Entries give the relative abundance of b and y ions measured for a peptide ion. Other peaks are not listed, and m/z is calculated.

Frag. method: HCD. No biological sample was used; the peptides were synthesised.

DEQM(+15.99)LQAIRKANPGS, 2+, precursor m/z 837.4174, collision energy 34
```
1. 106.050 = 1 y1
2. 163.071 = 2 y2
3. 245.077 = 21 b2
4. 260.124 = 100 y3
5. 373.135 = 43 b3
6. 374.167 = 11 y4
7. 520.171 = 32 b4
8. 521.294 = 4 y10²⁺
9. 573.299 = 8 y6
10. 577.836 = 5 y11²⁺
11. 633.255 = 8 b5
12. 650.838 = 6 b11²⁺
13. 651.353 = 8 y12²⁺
14. 707.859 = 28 b12²⁺
15. 715.383 = 8 y13²⁺
16. 729.400 = 28 y7
17. 756.385 = 3 b13²⁺
18. 761.313 = 3 b6
19. 779.904 = 4 y14²⁺
20. 784.896 = 4 b14²⁺
21. 832.351 = 4 b7
22. 842.484 = 16 y8
23. 913.521 = 31 y9
24. 1041.580 = 34 y10
25. 1101.536 = 4 b9
26. 1154.664 = 24 y11
27. 1229.631 = 2 b10
28. 1300.668 = 5 b11
29. 1301.699 = 5 y12
30. 1414.711 = 8 b12
```

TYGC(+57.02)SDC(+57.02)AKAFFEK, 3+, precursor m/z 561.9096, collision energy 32
```
1. 147.113 = 47 y1
2. 265.118 = 25 b2
3. 276.155 = 14 y2
4. 322.140 = 5 b3
5. 423.224 = 19 y3
6. 500.750 = 9 y8²⁺
7. 558.263 = 7 y9²⁺
8. 570.292 = 12 y4
9. 601.779 = 26 y10²⁺
10. 641.329 = 19 y5
11. 681.794 = 21 y11²⁺
12. 710.305 = 100 y12²⁺
13. 769.424 = 11 y6
14. 791.837 = 10 y13²⁺
15. 840.461 = 8 y7
16. 1000.492 = 8 y8
17. 1115.519 = 8 y9
18. 1202.551 = 17 y10
```

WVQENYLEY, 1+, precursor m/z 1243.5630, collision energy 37
```
1. 182.081 = 10 y1
2. 286.155 = 100 b2
3. 414.214 = 68 b3
4. 543.256 = 41 b4
5. 657.299 = 8 b5
6. 820.362 = 10 b6
```

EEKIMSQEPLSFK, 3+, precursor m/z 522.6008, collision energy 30
```
1. 147.113 = 12 y1
2. 259.092 = 1 b2
3. 294.181 = 11 y2
4. 296.179 = 35 y5²⁺
5. 381.213 = 25 y3
6. 387.187 = 1 b3
7. 468.245 = 1 y8²⁺
8. 488.226 = 1 b8²⁺
9. 494.297 = 11 y4
10. 591.350 = 100 y5
11. 631.312 = 4 b5
12. 654.355 = 5 y11²⁺
13. 718.876 = 1 y12²⁺
14. 720.393 = 17 y6
15. 848.451 = 3 y7
16. 935.483 = 5 y8
17. 1066.524 = 1 y9
```

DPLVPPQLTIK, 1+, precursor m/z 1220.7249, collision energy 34
```
1. 147.113 = 1 y1
2. 213.087 = 2 b2
3. 260.197 = 1 y2
4. 326.171 = 11 b3
5. 361.245 = 2 y3
6. 425.239 = 3 b4
7. 474.329 = 2 y4
8. 522.292 = 1 b5
9. 602.387 = 2 y5
10. 699.440 = 8 y6
11. 747.404 = 1 b7
12. 796.493 = 100 y7
13. 860.488 = 1 b8
14. 895.561 = 3 y8
15. 961.535 = 1 b9
16. 1008.645 = 1 y9
17. 1105.698 = 5 y10
```

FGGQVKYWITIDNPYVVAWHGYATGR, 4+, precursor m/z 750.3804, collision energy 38
```
1. 175.119 = 40 y1
2. 205.097 = 66 b2
3. 232.140 = 8 y2
4. 262.119 = 15 b3
5. 333.188 = 15 y3
6. 381.188 = 34 y7²⁺
7. 390.177 = 31 b4
8. 404.225 = 16 y4
9. 474.228 = 18 y8²⁺
10. 483.745 = 8 b8²⁺
11. 489.246 = 29 b5
12. 492.918 = 5 y13³⁺
13. 509.746 = 15 y9²⁺
14. 559.281 = 27 y10²⁺
15. 567.289 = 20 y5
16. 608.815 = 25 y11²⁺
17. 617.341 = 8 b6
18. 624.310 = 100 y6
19. 690.346 = 17 y12²⁺
20. 738.873 = 27 y13²⁺
21. 740.373 = 12 y19³⁺
22. 761.369 = 82 y7
23. 780.404 = 27 b7
24. 947.448 = 66 y8
25. 966.483 = 40 b8
26. 1018.485 = 75 y9
27. 1079.567 = 20 b9
28. 1110.055 = 8 y19²⁺
29. 1117.554 = 71 y10
30. 1119.573 = 15 b19²⁺
31. 1216.613 = 30 b21²⁺
32. 1216.622 = 30 y11
33. 1379.686 = 10 y12
34. 1476.738 = 8 y13
```

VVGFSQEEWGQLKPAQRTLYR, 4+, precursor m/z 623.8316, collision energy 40
```
1. 175.119 = 63 y1
2. 199.144 = 63 b2
3. 256.166 = 31 b3
4. 338.182 = 6 y2
5. 418.741 = 2 y6²⁺
6. 451.266 = 5 y3
7. 454.259 = 5 y7²⁺
8. 477.612 = 6 y12³⁺
9. 502.785 = 80 y8²⁺
10. 539.639 = 6 y13³⁺
11. 552.314 = 11 y4
12. 566.833 = 38 y9²⁺
13. 582.653 = 2 y14³⁺
14. 623.375 = 32 y10²⁺
15. 625.667 = 2 y15³⁺
16. 687.404 = 17 y11²⁺
17. 697.364 = 4 y17³⁺
18. 708.415 = 9 y5
19. 715.915 = 100 y12²⁺
20. 808.955 = 74 y13²⁺
21. 873.476 = 50 y14²⁺
22. 937.997 = 46 y15²⁺
23. 1002.026 = 7 y16²⁺
24. 1004.564 = 11 y8
25. 1045.542 = 20 y17²⁺
```

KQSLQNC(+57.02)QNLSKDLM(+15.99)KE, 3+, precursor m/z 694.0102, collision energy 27
```
1. 148.060 = 27 y1
2. 257.161 = 23 b2
3. 276.155 = 78 y2
4. 344.193 = 14 b3
5. 350.193 = 18 b6²⁺
6. 390.202 = 10 y6²⁺
7. 423.191 = 33 y3
8. 430.208 = 27 b7²⁺
9. 433.718 = 14 y7²⁺
10. 457.277 = 25 b4
11. 490.260 = 12 y8²⁺
12. 494.237 = 8 b8²⁺
13. 536.275 = 36 y4
14. 547.282 = 12 y9²⁺
15. 551.259 = 40 b9²⁺
16. 585.336 = 38 b5
17. 607.801 = 25 b10²⁺
18. 611.311 = 6 y10²⁺
19. 651.317 = 80 b11²⁺
20. 691.326 = 18 y11²⁺
21. 699.378 = 35 b6
22. 748.348 = 27 y12²⁺
23. 772.878 = 55 b13²⁺
24. 779.397 = 33 y6
25. 812.377 = 24 y13²⁺
26. 829.420 = 25 b14²⁺
27. 859.409 = 21 b7
28. 866.429 = 82 y7
29. 868.919 = 21 y14²⁺
30. 902.938 = 57 b15²⁺
31. 912.435 = 100 y15²⁺
32. 966.985 = 16 b16²⁺
33. 976.464 = 60 y16²⁺
34. 979.513 = 16 y8
35. 987.468 = 15 b8
36. 1093.556 = 26 y9
37. 1101.511 = 16 b9
38. 1214.595 = 11 b10
```

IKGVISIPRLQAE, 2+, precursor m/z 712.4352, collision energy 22
```
1. 148.060 = 3 y1
2. 219.098 = 2 y2
3. 242.186 = 53 b2
4. 299.208 = 4 b3
5. 347.156 = 2 y3
6. 398.276 = 48 b4
7. 460.240 = 2 y4
8. 511.360 = 48 b5
9. 598.392 = 16 b6
10. 603.390 = 25 b11²⁺
11. 616.341 = 2 y5
12. 638.909 = 25 b12²⁺
13. 655.893 = 46 y12²⁺
14. 711.476 = 57 b7
15. 713.394 = 100 y6
16. 808.529 = 1 b8
17. 826.478 = 16 y7
18. 913.510 = 73 y8
19. 964.630 = 1 b9
20. 1026.594 = 66 y9
21. 1077.714 = 1 b10
22. 1125.663 = 7 y10
23. 1182.684 = 68 y11
```

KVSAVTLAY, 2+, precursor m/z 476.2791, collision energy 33
```
1. 182.081 = 100 y1
2. 228.171 = 1 b2
3. 253.118 = 31 y2
4. 293.682 = 1 b6²⁺
5. 315.203 = 2 b3
6. 366.202 = 1 y3
7. 386.240 = 6 b4
8. 485.308 = 14 b5
9. 586.356 = 38 b6
10. 699.440 = 37 b7
11. 770.477 = 15 b8
```

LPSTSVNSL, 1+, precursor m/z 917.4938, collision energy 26
```
1. 211.144 = 15 b2
2. 219.134 = 2 y2
3. 298.176 = 7 b3
4. 333.177 = 14 y3
5. 399.224 = 31 b4
6. 432.245 = 6 y4
7. 486.256 = 48 b5
8. 519.277 = 10 y5
9. 585.324 = 100 b6
10. 620.325 = 23 y6
11. 699.367 = 96 b7
12. 707.357 = 12 y7
13. 786.399 = 63 b8
14. 804.410 = 87 y8
```